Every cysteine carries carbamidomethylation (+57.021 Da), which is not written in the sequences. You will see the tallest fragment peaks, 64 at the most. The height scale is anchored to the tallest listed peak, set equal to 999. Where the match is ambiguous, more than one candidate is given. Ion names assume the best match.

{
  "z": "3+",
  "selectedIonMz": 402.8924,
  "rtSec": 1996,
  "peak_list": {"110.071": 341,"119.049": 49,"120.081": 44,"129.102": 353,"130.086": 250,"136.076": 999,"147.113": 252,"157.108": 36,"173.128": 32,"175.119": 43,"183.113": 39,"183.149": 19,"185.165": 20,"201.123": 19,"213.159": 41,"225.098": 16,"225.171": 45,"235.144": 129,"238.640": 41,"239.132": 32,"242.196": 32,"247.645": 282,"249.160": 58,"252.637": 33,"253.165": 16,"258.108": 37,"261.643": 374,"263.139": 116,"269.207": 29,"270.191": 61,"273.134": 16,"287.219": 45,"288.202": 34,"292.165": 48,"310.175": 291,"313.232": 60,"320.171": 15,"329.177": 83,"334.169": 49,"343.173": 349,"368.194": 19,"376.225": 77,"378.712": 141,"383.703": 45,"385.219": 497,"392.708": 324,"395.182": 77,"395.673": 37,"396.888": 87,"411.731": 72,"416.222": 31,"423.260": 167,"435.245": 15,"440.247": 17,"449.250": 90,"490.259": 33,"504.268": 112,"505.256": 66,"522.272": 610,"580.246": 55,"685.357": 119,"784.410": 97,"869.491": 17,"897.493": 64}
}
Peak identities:
ion	m/z
y1	147.113
y2	310.175
y3	423.260
y6++	411.731
b2	270.191
b3	385.219
b4	522.272
b4++	261.643
b5++	343.173
b6	784.410
b6++	392.708
b7	897.493
b7++	449.250
y1-H2O	129.102
y1-NH3	130.086
y2-H2O	292.165
b2-NH3	253.165
b3-NH3	368.194
b4-H2O	504.268
b4-NH3	505.256
b4-H2O++	252.637
b5-H2O++	334.169
b6-H2O++	383.703
b7-H2O++	440.247
a2	242.196
p-H2O+++	396.888
int VL-CO	185.165
int VL	213.159
int YV-CO	235.144
int YV	263.139
int YVL	376.225
immonium H	110.071
immonium Y	136.076
Potential peptides:
1. RLN(+0.98)HYVLYK | very high
Mods: deamidation on N3
Formula: C57H87N15O14
Precursor error: -0.3 ppm
Intensity explained: 79%
Protein: 26S proteasome non-ATPase regulatory subunit 3 (PSMD3, O43242)
Position in protein: 107-115
Protein's organism: Homo sapiens
Observed mass: 1205.655 Da
Order not shown by the fragments: R1-L2

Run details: The sample comes from Homo sapiens. The protease used was trypsin. Fragmented by HCD.